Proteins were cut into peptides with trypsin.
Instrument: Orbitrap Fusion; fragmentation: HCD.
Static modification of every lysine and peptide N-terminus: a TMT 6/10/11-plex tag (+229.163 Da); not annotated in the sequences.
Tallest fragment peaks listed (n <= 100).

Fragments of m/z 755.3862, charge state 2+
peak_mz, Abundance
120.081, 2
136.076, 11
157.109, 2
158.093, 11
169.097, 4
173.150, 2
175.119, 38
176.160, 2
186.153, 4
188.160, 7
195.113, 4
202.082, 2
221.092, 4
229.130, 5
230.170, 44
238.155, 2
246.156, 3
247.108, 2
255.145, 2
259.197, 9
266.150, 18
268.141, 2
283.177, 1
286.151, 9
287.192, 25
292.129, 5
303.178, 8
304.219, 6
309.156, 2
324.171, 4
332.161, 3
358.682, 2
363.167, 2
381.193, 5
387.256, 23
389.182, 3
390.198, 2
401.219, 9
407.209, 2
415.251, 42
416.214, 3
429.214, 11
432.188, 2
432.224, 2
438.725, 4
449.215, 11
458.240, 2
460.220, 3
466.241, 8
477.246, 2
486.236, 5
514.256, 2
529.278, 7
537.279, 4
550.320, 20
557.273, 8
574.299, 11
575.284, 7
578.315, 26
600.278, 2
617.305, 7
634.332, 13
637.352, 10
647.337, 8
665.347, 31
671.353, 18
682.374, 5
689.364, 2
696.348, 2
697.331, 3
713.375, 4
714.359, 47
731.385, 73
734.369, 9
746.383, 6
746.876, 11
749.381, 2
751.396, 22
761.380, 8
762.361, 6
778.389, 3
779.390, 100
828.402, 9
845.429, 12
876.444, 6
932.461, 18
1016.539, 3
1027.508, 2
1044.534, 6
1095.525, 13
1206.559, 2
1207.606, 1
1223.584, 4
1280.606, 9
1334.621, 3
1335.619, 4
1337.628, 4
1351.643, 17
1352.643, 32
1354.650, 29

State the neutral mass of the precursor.
Neutral mass = 2 × (m/z − 1.00728) = 1508.758 Da.

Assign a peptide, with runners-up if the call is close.
#1 GQYSNPPAYGAR - 99%

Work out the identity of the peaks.
Y immonium (136.076), y1-H2O (157.109), y1-NH3 (158.093), internal PA (169.097), y1 (175.119), internal PP (195.113), internal SN (202.082), internal YG (221.092), y2-NH3 (229.130), tag ion (230.170), y2 (246.156), a1 (259.197), internal PPA (266.150), y3-NH3 (286.151), b1 (287.192), internal QY (292.129), y3 (303.178), y6-NH3^2+ (309.156), internal PAY (332.161), internal AYGA (363.167), a2 (387.256), internal PAYG (389.182), b2 (415.251), internal PPAY (429.214), y4-NH3 (449.215), internal PAYGA (460.220), y4 (466.241), internal PPAYG (486.236), y5 (537.279), a3 (550.320), internal PPAYGA (557.273), b3 (578.315), y6-NH3 (617.305), y6 (634.332), a4 (637.352), b4-H2O (647.337), b4 (665.347), y7-NH3 (714.359), y7 (731.385), p-H2O^2+ (746.383), p-NH3^2+ (746.876), a5 (751.396), b5-H2O (761.380), b5-NH3 (762.361), b5 (779.390), y8-NH3 (828.402), y8 (845.429), b6 (876.444), y9 (932.461), a8 (1016.539), b8-NH3 (1027.508), b8 (1044.534), y10 (1095.525), y11-NH3 (1206.559), b9 (1207.606), y11 (1223.584)

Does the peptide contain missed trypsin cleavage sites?
None were missed.

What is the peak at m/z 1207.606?
m/z 1207.606 = b9; the first 9 residues (GQYSNPPAY), charge 1+.

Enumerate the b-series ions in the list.
b1, b2, b3, b4, b5, b6, b8 and b9.

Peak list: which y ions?
y1, y2, y3, y4, y5, y6, y7, y8, y9, y10 and y11.